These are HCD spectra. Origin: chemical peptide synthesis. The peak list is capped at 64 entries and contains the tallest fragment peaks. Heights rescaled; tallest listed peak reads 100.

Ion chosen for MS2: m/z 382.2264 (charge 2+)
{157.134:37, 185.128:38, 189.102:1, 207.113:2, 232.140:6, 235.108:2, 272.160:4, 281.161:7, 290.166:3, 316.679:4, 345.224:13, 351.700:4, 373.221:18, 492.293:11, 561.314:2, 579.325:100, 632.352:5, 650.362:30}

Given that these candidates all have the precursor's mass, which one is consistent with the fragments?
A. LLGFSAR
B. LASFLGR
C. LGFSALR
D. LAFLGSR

B

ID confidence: very strong, 99%
Fragment annotation: 157.134: a2, 185.128: b2, 207.113: SF-CO internal, 232.140: y2, 235.108: SF internal, 272.160: b3, 281.161: y5-H2O²⁺, 290.166: y5²⁺, 316.679: y6-H2O²⁺, 345.224: y3, 373.221: precursor-H2O²⁺, 492.293: y4, 561.314: y5-H2O, 579.325: y5, 632.352: y6-H2O, 650.362: y6